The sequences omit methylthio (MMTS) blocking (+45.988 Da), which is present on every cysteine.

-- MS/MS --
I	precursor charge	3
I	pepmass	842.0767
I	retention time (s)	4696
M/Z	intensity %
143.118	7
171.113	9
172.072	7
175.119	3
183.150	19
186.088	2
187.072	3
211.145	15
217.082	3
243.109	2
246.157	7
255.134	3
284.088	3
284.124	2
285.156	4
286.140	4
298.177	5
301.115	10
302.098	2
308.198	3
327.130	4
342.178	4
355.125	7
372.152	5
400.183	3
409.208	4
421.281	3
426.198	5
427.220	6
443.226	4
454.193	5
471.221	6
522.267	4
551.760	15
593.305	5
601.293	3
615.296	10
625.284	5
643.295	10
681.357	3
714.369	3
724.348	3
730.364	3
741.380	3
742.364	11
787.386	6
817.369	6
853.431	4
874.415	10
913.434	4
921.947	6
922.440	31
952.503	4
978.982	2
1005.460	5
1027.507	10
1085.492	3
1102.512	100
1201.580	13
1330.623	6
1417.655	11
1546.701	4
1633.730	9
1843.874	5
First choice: VANGEPLPLSQ(deam)SEVPMSGHAFEAR - firm, 99%
Monoisotopic mass: 2523.2064 Da
Precursor mass error: +0.7 ppm
Intensity explained: 83%
Bond coverage: 20 of 23
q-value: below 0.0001
Observed mass: 2523.208 Da
Order taken from the database: V1-A2, P8-L9, F21-E22
Ion assignments: 175.119 = y1; 246.157 = y2; 522.267 = y4; 593.305 = y5; 730.364 = y6; 787.386 = y7; 874.415 = y8; 1005.460 = y9; 1102.512 = y10; 551.760 = y10++; 1201.580 = y11; 601.293 = y11++; 1330.623 = y12; 1417.655 = y13; 1546.701 = y14; 1633.730 = y15; 817.369 = y15++; 1843.874 = y17; 922.440 = y17++; 978.982 = y18++; 1027.507 = y19++; 171.113 = b2; 285.156 = b3; 342.178 = b4; 471.221 = b5; 681.357 = b7; 1085.492 = y10-NH3; 913.434 = y17-H2O++; 454.193 = b5-NH3; 143.118 = a2; 443.226 = a5; 172.072 = internal-NG; 183.150 = internal-PL-CO; 186.088 = internal-AN; 187.072 = internal-GE; 211.145 = internal-PL; 217.082 = internal-SQ(deam); 243.109 = internal-ANG; 284.124 = internal-GEP; 298.177 = internal-PLS; 301.115 = internal-NGE; 308.198 = internal-PLP; 372.152 = internal-ANGE; 421.281 = internal-PLPL; 427.220 = internal-PLSQ(deam); 643.295 = internal-PLSQ(deam)SE

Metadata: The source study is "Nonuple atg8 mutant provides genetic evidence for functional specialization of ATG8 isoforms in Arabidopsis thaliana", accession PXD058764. Sample: Arabidopsis thaliana. Conditions of this sample: strain: Col-0; material: seedlings, 7-day-old; extract: streptavidin pull-down of biotinylated proteins, on-bead trypsin digest. Proteolysis: trypsin. Fragmentation: HCD; instrument: Orbitrap Exploris 480.